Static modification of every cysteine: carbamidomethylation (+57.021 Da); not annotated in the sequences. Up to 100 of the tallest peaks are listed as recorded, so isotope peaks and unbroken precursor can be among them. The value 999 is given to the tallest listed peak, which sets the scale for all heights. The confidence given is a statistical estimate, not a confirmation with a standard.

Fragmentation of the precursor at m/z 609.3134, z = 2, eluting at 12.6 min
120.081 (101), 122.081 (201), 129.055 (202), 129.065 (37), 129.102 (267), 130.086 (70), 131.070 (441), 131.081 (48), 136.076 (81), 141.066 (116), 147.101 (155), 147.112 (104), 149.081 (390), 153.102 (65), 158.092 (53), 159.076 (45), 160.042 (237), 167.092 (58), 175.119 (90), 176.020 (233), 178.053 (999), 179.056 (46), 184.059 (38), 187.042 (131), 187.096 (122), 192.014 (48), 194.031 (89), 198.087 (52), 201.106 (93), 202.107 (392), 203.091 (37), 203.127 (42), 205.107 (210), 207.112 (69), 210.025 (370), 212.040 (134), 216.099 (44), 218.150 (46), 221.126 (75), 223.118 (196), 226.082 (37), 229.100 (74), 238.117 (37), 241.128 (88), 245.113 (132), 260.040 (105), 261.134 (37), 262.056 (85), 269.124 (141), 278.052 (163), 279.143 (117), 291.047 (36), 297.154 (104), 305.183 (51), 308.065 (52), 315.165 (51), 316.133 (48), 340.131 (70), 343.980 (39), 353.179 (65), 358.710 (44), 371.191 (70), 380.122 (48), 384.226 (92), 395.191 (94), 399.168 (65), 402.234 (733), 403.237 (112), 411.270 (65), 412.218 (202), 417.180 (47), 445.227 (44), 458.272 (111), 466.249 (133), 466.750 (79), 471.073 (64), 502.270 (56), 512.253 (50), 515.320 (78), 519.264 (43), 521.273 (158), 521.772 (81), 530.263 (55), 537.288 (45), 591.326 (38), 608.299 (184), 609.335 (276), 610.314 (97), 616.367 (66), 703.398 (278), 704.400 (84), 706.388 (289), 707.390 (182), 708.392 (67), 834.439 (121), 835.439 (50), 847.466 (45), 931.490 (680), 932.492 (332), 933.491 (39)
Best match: ASQPMSTLPSAK (confidence 0.99)
Mods: none | Error: +0.1 ppm | Bond coverage: 10 of 11 | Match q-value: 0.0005 | Protein: Ly6/PLAUR domain-containing protein 4 (Lypd4, Q8BVP6) | Residues: 129-140 | Species: Mus musculus | Order not fixed by the main ion series: A1-S2
Peak assignments: {"147.112": "y1", "218.150": "y2", "305.183": "y3", "402.234": "y4", "515.320": "y5", "616.367": "y6", "703.398": "y7", "834.439": "y8", "931.490": "y9", "466.249": "y9^2", "159.076": "b2", "129.102": "y1-H2O", "130.086": "y1-NH3", "384.226": "y4-H2O", "521.273": "y10-H2O^2", "141.066": "b2-H2O", "269.124": "b3-H2O", "131.081": "a2", "316.133": "int(PMS)", "417.180": "int(PMST)", "530.263": "int(PMSTL)", "403.237": "y4+i", "466.750": "y9^2+i", "521.772": "y10-H2O^2+i", "704.400": "y7+i", "835.439": "y8+i", "932.492": "y9+i", "933.491": "y9+2i"}

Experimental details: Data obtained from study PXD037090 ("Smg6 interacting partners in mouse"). Source species: Mus musculus. The study asks how the NMD endonuclease SMG6 acts in male germ cells and whether it links to the chromatoid body and the piRNA pathway. Testis lysates from adult mice were immunoprecipitated with anti-SMG6, anti-SMG7 or rabbit IgG control, and the bound proteins were identified by mass spectrometry. enzyme=trypsin. Fragmentation by HCD; spectra measured on LTQ Orbitrap Elite.